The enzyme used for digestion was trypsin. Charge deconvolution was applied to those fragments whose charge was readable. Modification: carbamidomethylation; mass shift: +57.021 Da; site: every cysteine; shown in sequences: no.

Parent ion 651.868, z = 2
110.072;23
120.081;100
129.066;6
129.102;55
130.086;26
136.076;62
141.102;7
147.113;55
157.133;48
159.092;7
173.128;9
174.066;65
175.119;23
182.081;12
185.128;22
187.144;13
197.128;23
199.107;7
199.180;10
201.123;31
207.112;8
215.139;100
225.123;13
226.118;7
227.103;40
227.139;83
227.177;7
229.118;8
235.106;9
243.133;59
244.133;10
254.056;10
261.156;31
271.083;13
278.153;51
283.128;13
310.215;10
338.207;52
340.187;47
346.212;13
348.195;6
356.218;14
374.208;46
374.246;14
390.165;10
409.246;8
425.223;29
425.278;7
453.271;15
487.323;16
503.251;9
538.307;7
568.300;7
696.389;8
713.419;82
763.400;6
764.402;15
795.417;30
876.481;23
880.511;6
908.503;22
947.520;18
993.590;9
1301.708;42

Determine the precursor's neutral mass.
It is 1301.721 Da, since (m/z − 1.00728) × 2 gives that value.

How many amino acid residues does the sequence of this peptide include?
A total of 11 residues.

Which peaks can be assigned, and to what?
129.102 y1-H2O+, 130.086 y1-NH3+, 136.076 Y immonium, 147.113 y1+, 215.139 a2+, 225.123 b2-H2O+, 243.133 b2+, 261.156 y2+, 338.207 b3-H2O+, 340.187 internal-PEI, 356.218 b3+, 390.165 internal-YPE, 409.246 b4-H2O+, 453.271 internal-PEIL, 487.323 y4+, 503.251 internal-YPEI, 696.389 y6-NH3+, 713.419 y6+, 876.481 y7+, 947.520 y8+

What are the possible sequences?
ELLAYPEILNK (high, 99%)

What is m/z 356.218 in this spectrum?
You are looking at b3+ at m/z 356.218, which corresponds to the first 3 residues (ELL), charge 1+.

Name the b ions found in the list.
b2 and b3.